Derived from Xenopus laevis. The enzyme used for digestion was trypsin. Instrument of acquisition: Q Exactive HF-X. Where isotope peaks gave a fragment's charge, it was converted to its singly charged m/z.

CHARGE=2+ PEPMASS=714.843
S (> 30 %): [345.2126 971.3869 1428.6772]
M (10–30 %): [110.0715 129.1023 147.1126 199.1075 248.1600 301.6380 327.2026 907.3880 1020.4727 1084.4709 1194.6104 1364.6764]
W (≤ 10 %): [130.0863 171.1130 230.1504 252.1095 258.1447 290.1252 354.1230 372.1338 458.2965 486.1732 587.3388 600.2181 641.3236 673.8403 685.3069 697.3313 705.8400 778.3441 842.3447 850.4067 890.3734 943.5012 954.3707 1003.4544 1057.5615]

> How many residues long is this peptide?
The peptide is 12 residues long.

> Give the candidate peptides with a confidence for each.
M[Oxidation]SHNNLEEIPTK
Match probability: 99%

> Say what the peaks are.
* 345.21 = y3
* 1428.68 = p
* 971.39 = b8
* 147.11 = y1
* 1084.47 = b9
* 1194.61 = y10
* 248.16 = y2
* 129.10 = y1-H2O
* 110.07 = immonium H
* 1020.47 = b9-CH4SO
* 907.39 = b8-CH4SO
* 199.11 = PT internal
* 327.20 = y3-H2O
* 842.34 = b7
* 458.30 = y4
* 130.09 = y1-NH3
* 171.11 = PT-CO internal
* 600.22 = b5
* 641.32 = y11^2
* 230.15 = y2-H2O
* 252.11 = HN internal
* 372.13 = b3
* 705.84 = p-H2O^2
* 778.34 = b7-CH4SO
* 587.34 = y5
* 354.12 = b3-H2O
* 943.50 = y8
* 486.17 = b4

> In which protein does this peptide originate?
Osteomodulin (LOC108714577, A0A8J0V3M4), residues 260 to 271; the same sequence is also encoded elsewhere (other genes: 1).

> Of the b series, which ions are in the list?
b3, b4, b5, b7, b8 and b9.

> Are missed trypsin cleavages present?
None present.

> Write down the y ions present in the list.
y1, y2, y3, y4, y5, y8, y10 and y11.